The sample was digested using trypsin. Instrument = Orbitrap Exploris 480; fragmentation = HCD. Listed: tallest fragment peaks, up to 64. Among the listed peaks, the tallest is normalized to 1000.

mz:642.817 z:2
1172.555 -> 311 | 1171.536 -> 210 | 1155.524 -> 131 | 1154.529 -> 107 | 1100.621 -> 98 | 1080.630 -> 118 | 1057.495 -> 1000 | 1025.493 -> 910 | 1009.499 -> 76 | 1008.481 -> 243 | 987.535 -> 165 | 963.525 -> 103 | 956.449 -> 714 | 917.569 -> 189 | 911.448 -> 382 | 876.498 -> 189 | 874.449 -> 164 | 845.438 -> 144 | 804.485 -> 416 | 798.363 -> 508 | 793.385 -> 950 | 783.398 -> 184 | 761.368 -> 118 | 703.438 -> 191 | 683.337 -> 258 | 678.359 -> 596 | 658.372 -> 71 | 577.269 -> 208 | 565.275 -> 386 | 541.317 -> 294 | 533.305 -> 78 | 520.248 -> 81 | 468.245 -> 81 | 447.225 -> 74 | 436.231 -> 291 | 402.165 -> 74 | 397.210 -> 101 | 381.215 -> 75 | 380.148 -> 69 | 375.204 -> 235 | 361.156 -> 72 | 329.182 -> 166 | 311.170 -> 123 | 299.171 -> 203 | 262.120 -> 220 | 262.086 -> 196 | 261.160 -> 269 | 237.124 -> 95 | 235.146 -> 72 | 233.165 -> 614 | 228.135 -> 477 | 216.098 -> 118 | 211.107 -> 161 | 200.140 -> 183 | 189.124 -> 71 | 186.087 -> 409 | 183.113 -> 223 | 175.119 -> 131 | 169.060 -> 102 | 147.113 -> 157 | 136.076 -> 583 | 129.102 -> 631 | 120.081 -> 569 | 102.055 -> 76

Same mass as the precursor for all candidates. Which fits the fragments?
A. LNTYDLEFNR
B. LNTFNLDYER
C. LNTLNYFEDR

It's A: LNTYDLEFNR.

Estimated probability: 99%
Ion assignments:
102.055: imm(E)
120.081: imm(F)
136.076: imm(Y)
175.119: y1+
200.140: a2+
211.107: b2-NH3+
216.098: int NT
228.135: b2+
262.120: int FN
311.170: b3-H2O+
329.182: b3+
380.148: int TYD
436.231: y3+
520.248: y8-H2O++
565.275: y4+
577.269: y9-H2O++
678.359: y5+
793.385: y6+
956.449: y7+
1057.495: y8+
1171.536: y9+
Further peaks fit a co-eluting peptide: IFNLDTNAYSK (2+), giving y1+ 147.113, b2+ 261.160, b3+ 375.204, y3+ 397.210, y4+ 468.245, y6+ 683.337, y7+ 798.363, y8+ 911.448, y9+ 1025.493, y10+ 1172.555